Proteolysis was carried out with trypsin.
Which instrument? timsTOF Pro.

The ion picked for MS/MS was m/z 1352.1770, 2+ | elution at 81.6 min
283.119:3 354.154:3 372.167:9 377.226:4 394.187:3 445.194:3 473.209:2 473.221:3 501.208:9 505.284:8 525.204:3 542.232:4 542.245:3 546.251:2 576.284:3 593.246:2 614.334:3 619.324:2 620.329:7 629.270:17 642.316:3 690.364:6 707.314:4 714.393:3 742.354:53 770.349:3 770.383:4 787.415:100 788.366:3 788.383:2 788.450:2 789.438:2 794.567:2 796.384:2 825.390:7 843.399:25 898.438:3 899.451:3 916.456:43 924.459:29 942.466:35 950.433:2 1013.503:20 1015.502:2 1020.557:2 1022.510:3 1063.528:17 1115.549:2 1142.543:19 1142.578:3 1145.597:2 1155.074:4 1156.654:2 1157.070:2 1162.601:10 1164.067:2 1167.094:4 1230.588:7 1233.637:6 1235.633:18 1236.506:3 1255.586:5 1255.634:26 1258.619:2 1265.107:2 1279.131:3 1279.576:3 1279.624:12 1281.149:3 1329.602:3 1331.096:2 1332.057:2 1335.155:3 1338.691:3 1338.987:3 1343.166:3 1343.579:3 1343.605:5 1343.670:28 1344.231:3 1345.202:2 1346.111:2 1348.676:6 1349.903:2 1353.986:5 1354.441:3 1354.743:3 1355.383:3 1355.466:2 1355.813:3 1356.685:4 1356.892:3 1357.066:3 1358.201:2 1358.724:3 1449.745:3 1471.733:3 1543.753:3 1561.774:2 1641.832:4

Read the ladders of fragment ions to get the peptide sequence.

The uncharged mass of the precursor at m/z 1352.1770 (2+) is 2702.339 Da.

Series: y; read from: C-terminus; start: water plus a proton (19.018):
y ion 377.226: +358.208 = a gap, not read here
y ion 505.284: +128.058 = Q
y ion 619.324: +114.040 = N
y ion 690.364: +71.040 = A
y ion 787.415: +97.051 = P
y ion 916.456: +129.041 = E
y ion 1063.528: +147.072 = F
y ion 1162.601: +99.073 = V
y ion 1233.637: +71.036 = A
The whole peptide (MH+) lies 1469.71 above the last y ion, matching a gap, not read here

b series | from N-terminus | start H+ (1.007):
b ion 372.167: +371.160 = a gap, not read here
b ion 501.208: +129.041 = E
b ion 629.270: +128.062 = Q
b ion 742.354: +113.084 = L/I
b ion 843.399: +101.045 = T
b ion 942.466: +99.067 = V
b ion 1013.503: +71.037 = A
b ion 1142.543: +129.040 = E
b ion 1255.634: +113.091 = L/I
b ion 1356.685: +101.051 = T

Across the two ladders, b 1356.685 to the complement of y 1233.637: 114.03 = N

These singly charged ions give only part of the sequence: (371.160 Da)EQLTVAELTNAVFEPANQ(358.208 Da). I and L are not distinguished.

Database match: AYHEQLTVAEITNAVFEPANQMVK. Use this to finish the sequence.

- AYH: calculated 371.159, observed 371.160
- MVK: calculated 358.204, observed 358.208
The whole peptide comes to 2702.337 Da, against 2702.339 measured.

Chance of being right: 99%
Marked peaks: 354.154 = b3-H2O; 372.167 = b3; 377.226 = y3; 473.221 = int. NQMV; 501.208 = b4; 505.284 = y4; 619.324 = y5; 629.270 = b5; 690.364 = y6; 742.354 = b6; 770.383 = y7-NH3; 787.415 = y7; 825.390 = b7-H2O; 843.399 = b7; 898.438 = y8-H2O; 916.456 = y8; 924.459 = b8-H2O; 942.466 = b8; 1013.503 = b9; 1063.528 = y9; 1142.543 = b10; 1155.074 = b21-H2O^2; 1162.601 = y10; 1164.067 = b21^2; 1233.637 = y11; 1255.634 = b11; 1279.131 = b23^2; 1338.691 = b12-H2O; 1343.166 = prec-H2O^2; 1343.670 = prec-NH3^2; 1356.685 = b12